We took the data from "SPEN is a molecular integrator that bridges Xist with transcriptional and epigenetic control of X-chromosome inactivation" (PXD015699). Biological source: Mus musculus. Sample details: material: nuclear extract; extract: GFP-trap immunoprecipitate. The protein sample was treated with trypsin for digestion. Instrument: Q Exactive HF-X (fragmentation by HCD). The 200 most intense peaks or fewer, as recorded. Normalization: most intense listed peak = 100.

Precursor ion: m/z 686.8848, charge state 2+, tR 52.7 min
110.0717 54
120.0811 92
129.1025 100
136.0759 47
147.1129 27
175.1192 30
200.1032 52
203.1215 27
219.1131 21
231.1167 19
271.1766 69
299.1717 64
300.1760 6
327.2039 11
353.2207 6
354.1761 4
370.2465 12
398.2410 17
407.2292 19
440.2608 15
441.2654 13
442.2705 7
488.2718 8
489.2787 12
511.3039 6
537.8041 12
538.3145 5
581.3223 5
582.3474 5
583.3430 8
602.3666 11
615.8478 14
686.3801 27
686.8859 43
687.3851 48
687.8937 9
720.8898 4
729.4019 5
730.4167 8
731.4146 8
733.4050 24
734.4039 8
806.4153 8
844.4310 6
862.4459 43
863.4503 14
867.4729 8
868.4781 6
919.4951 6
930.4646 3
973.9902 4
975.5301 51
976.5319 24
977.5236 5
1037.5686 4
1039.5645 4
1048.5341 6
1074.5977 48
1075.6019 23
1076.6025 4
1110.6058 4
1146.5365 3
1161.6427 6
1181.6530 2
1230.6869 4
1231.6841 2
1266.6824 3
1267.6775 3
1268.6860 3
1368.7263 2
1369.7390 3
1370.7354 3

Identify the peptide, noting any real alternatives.
AAGVVLEMIREGK (prob. 99%)

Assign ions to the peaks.
y1-H2O (129.1025), y1 (147.1129), b3 (200.1032), a4 (271.1766), b4 (299.1717), b4 M+1 (300.1760), internal AGVV (327.2039), a5 (370.2465), b5 (398.2410), y8++ (488.2718), y4 (489.2787), y9++ (537.8041), y5 (602.3666), y11++ (615.8478), parent++ (686.8859), parent++ M+1 (687.3851), y6 (733.4050), y6 M+1 (734.4039), y7-H2O (844.4310), y7 (862.4459), y7 M+1 (863.4503), y8 (975.5301), y8 M+1 (976.5319), y9 (1074.5977), y9 M+1 (1075.6019), y9 M+2 (1076.6025), y11 (1230.6869), y11 M+1 (1231.6841)

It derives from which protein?
RuvB-like 2 (Ruvbl2, Q9WTM5), residues 55 to 67.

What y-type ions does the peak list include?
y1, y4, y5, y6, y7, y8, y9 and y11.

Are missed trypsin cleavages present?
1, on the C-terminal side of R10.